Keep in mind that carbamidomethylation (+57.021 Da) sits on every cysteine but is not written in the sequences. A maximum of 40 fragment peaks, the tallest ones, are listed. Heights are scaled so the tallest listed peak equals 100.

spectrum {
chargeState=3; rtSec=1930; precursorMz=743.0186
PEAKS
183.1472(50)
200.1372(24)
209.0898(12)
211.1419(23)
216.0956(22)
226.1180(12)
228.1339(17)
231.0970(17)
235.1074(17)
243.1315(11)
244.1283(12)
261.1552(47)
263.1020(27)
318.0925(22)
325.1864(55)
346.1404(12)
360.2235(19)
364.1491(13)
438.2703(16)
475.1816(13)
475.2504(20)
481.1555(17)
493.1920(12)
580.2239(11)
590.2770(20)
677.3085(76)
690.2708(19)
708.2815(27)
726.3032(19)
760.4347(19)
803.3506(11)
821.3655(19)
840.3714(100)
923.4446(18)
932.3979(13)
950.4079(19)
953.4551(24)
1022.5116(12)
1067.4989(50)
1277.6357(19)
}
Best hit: FDTESQIEPINLYSDDVNK, probability 99%
Elemental formula: C97H147N23O37; Error: +0.5 ppm; Matched intensity: 92%; Backbone bonds with an ion: 15 of 18; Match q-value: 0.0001; From protein: Flagellar hook protein FlgE (Cthe_0474, A3DCN3); Protein positions: 154-172
Assignments: {"183.1472": "internal PI-CO", "200.1372": "internal IN-CO", "211.1419": "internal PI", "216.0956": "internal SQ", "228.1339": "internal IN", "231.0970": "internal TE", "235.1074": "a2", "243.1315": "internal IE", "244.1283": "y2-NH3", "261.1552": "y2", "263.1020": "b2", "318.0925": "internal SDD", "325.1864": "internal PIN", "346.1404": "b3-H2O", "360.2235": "y3", "364.1491": "b3", "438.2703": "internal PINL", "475.1816": "b4-H2O", "475.2504": "y4", "481.1555": "internal YSDD", "493.1920": "b4", "580.2239": "b5", "590.2770": "y5", "677.3085": "y6", "690.2708": "b6-H2O", "708.2815": "b6", "803.3506": "b7-H2O", "821.3655": "b7", "840.3714": "y7", "923.4446": "y16-H2O++", "932.3979": "b8-H2O", "950.4079": "b8", "953.4551": "y8", "1067.4989": "y9", "1277.6357": "y11"}

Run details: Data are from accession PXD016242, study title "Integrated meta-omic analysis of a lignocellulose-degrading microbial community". Experimental condition: organism: SEM1b microbial consortium (Ruminiclostridium thermocellum, Coprothermobacter proteolyticus, Methanothermobacter thermautotrophicus and others); material: cells from culture; medium: spruce cellulose medium; time: 18 h. Protein digestion was performed with trypsin. Mass spectrometer Q Exactive, fragmentation HCD.